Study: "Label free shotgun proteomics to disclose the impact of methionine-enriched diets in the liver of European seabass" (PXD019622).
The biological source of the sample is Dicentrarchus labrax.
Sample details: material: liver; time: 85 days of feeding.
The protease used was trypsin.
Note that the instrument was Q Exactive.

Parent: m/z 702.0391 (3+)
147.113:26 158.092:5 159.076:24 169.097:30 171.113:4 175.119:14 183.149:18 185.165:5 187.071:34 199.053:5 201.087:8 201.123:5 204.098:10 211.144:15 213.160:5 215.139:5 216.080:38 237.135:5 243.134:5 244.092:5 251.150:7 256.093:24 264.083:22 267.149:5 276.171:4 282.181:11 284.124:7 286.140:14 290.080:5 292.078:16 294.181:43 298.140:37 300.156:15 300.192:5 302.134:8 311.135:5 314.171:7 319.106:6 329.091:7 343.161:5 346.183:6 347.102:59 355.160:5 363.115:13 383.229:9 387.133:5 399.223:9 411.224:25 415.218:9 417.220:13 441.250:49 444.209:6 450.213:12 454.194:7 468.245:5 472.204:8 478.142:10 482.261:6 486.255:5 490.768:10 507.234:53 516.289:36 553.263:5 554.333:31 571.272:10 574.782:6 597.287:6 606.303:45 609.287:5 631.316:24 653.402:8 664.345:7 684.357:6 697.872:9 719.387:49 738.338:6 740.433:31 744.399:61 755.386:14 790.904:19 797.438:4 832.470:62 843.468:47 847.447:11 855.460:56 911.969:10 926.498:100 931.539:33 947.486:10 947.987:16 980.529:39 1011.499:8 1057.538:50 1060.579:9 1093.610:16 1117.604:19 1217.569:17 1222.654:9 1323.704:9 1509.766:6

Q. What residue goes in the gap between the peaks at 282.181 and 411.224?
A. Difference 129.043, in line with glutamate (E) (residue mass 129.043).

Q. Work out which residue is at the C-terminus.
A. Arginine, symbol R.

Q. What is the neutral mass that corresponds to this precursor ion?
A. 2103.095 Da; that is (m/z − 1.00728) times 3.

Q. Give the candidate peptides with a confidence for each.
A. LPAELADATELHVLDVAGNR, secure

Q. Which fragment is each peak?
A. y(1)-NH3 at 158.092; y(1) at 175.119; a(2) at 183.149; b(2) at 211.144; b(3) at 282.181; int(ATE-H2O) at 284.124; int(PAE) at 298.140; int(LAD) at 300.156; int(ATE) at 302.134; int(AEL) at 314.171; y(3) at 346.183; a(4) at 383.229; int(LDVA) at 399.223; b(4) at 411.224; int(ATEL) at 415.218; y(4) at 417.220; int(PAELA) at 482.261; y(9)^2 at 490.768; y(5) at 516.289; int(PAELAD) at 597.287; y(6) at 631.316; y(19)^3 at 664.345; y(13)^2 at 697.872; y(7) at 744.399; y(14)^2 at 755.386; y(15)^2 at 790.904; y(8) at 843.468; y(16)^2 at 847.447; y(17)^2 at 911.969; y(18)^2 at 947.486; y(18)^2 iso1 at 947.987; y(9) at 980.529; b(10) at 1011.499; y(10) at 1093.610; y(11) at 1222.654; y(12) at 1323.704; y(14) at 1509.766
Looks chimeric with: GDIGEVLLVGGMSR, 2+, precursor 701.87. Ions: b(3) at 286.140; b(4) at 343.161; y(4) at 450.213; b(5) at 472.204; y(5) at 507.234; b(6) at 571.272; y(6) at 606.303; b(7) at 684.357; y(7) at 719.387; b(8) at 797.438; y(8) at 832.470; y(9) at 931.539; y(10) at 1060.579; y(11) at 1117.604